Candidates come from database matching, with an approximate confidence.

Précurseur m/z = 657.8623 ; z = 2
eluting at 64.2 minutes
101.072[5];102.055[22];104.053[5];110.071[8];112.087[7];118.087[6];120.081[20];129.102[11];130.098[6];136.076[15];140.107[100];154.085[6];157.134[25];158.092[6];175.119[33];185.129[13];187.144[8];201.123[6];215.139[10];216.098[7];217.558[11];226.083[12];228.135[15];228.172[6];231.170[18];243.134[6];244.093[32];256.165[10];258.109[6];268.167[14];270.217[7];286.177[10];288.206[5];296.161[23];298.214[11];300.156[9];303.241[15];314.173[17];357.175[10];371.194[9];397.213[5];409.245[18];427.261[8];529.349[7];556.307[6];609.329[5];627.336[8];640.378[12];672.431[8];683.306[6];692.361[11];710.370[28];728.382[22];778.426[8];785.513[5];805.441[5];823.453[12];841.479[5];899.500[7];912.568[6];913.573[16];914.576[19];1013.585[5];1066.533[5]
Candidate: EK(prop)LEATINELV
Estimated confidence: 90%
Not ruled out: none
PTMs: propionylation on K2 | Matched intensity: 26% | Backbone bonds with an ion: 8 of 10 | Protein match: Thioredoxin (TXN, P10599) | Residues the ladder does not order: E1-K2, N8-E9
Peaks accounted for: 710.370 = b6-H2O+, 296.161 = b2-H2O+, 728.382 = b6+, 102.055 = a1+, 231.170 = y2+, 409.245 = b3-H2O+, 314.173 = b2+, 823.453 = b7-H2O+, 286.177 = a2+, 427.261 = b3+, 627.336 = b5+, 118.087 = y1+, 556.307 = b4+, 1066.533 = b9-H2O+, 841.479 = b7+, 609.329 = b5-H2O+

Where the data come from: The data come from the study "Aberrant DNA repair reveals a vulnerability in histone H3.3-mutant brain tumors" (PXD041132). The specimen is from Homo sapiens. The study asks how pediatric glioma histone H3.3 mutations (K27M, G34R, G34V) affect histone modifications alongside aberrant DNA repair. U2OS cells expressing SNAP-tagged wild-type or mutant H3.3 were extracted, and histone bands were profiled for post-translational modifications by label-free LC-MS/MS, with solvent blanks included. Recorded for this sample: strain: U2OS; material: cells (histone gel bands from total extract). Digestion was done with trypsin. The measurements used Q Exactive HF as the mass spectrometer and HCD for fragmentation.